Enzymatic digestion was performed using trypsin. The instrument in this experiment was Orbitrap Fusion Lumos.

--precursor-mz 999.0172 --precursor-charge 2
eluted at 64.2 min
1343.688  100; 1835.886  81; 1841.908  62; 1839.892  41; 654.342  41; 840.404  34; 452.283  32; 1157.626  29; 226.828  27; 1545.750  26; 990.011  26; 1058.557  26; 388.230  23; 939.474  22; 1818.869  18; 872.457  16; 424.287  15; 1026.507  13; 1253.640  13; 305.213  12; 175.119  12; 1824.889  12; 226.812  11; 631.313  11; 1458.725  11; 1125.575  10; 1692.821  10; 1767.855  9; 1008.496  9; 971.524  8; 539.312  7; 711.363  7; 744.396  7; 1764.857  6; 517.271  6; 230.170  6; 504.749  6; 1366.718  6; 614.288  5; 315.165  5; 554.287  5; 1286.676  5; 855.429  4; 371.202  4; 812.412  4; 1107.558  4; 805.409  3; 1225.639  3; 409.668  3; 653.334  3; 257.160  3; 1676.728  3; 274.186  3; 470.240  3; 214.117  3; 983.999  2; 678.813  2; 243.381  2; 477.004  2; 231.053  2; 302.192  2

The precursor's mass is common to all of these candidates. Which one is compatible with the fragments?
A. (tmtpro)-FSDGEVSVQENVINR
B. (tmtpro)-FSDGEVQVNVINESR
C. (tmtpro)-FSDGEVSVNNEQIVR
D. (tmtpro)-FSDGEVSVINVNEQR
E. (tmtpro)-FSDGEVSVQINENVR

Selected: E, (tmtpro)-FSDGEVSVQINENVR.

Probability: 99%
Fragment assignments: y1 175.119 | internal NV 214.117 | y2-NH3 257.160 | y2 274.186 | whole tag 305.213 | internal SVQ 315.165 | y3-NH3 371.202 | y3 388.230 | a1 424.287 | b1 452.283 | y4 517.271 | b2 539.312 | y5-NH3 614.288 | y5 631.313 | b3 654.342 | b4 711.363 | y6 744.396 | a5 812.412 | b5 840.404 | y7-NH3 855.429 | y7 872.457 | b6 939.474 | y8 971.524 | precursor-H2O²⁺ 990.011 | b7-H2O 1008.496 | b7 1026.507 | y9 1058.557 | b8-H2O 1107.558 | b8 1125.575 | y10 1157.626 | a9 1225.639 | b9 1253.640 | y11 1286.676 | y12 1343.688 | b10 1366.718 | y13 1458.725 | y14 1545.750